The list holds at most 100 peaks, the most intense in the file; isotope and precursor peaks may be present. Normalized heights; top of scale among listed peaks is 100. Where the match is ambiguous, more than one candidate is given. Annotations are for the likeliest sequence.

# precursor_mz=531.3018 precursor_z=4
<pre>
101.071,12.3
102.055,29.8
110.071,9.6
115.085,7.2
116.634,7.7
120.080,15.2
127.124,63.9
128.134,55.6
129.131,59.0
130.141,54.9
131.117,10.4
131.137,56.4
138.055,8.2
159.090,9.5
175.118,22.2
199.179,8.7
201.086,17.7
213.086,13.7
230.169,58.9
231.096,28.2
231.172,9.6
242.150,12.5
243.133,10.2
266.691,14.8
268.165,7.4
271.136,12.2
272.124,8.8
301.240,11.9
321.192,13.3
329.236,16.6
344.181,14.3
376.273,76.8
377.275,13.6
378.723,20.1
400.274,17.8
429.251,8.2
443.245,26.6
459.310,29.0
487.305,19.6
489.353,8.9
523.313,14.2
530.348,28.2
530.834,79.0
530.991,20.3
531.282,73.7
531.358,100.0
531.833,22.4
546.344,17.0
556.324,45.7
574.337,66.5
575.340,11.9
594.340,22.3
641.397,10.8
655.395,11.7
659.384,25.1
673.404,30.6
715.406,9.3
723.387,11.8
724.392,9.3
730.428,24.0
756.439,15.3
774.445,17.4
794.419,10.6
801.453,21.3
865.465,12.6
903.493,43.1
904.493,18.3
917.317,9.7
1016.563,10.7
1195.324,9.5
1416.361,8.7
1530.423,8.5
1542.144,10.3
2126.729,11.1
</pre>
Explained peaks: [(376.273, "y1+"), (574.337, "b4+"), (127.124, "reporter ion"), (129.131, "reporter ion"), (230.169, "cleaved tag"), (131.137, "reporter ion"), (128.134, "reporter ion"), (130.141, "reporter ion"), (556.324, "b4-H2O+"), (903.493, "b7+"), (673.404, "b5+"), (102.055, "imm(E)"), (459.310, "a3+"), (231.096, "TE internal"), (530.348, "y3-CH4SO+"), (443.245, "VTEL internal"), (659.384, "y4-CH4SO+"), (730.428, "y5-CH4SO+"), (594.340, "y3+"), (487.305, "b3+"), (904.493, "b7+ isotope"), (400.274, "b2+"), (201.086, "AE internal"), (774.445, "b6+"), (546.344, "a4+"), (329.236, "b1+"), (756.439, "b6-H2O+"), (344.181, "TEL internal"), (523.313, "y2+"), (213.086, "TE-H2O internal"), (377.275, "y1+ isotope"), (865.465, "y6+"), (242.150, "IQ internal"), (101.071, "imm(Q)"), (271.136, "QAA internal"), (301.240, "a1+"), (575.340, "b4+ isotope"), (723.387, "y4+"), (655.395, "b5-H2O+"), (1016.563, "b8+"), (794.419, "y5+"), (243.133, "EL internal"), (231.172, "cleaved tag isotope"), (724.392, "y4+ isotope"), (272.124, "AAE internal")]
Best match: (tmt)-VASSVTELIQAAEAM(ox)K(tmt) (prob. 0.99)
Modifications: a TMT 6/10/11-plex tag on the N-terminus, oxidation on M15 and a TMT 6/10/11-plex tag on K16
Share of listed intensity explained: 68%
Backbone bonds with an ion: 14 of 15
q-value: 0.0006
Protein: Talin-1 (TLN1, P54939)
Protein positions: 2275-2290
Stretches of unproven order: I9-Q10

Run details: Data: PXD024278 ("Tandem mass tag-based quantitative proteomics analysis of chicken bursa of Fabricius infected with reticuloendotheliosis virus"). In terms of species, the sample is from Gallus gallus. Protease used: trypsin. The instrument was Q Exactive Plus, and the fragmentation method was HCD.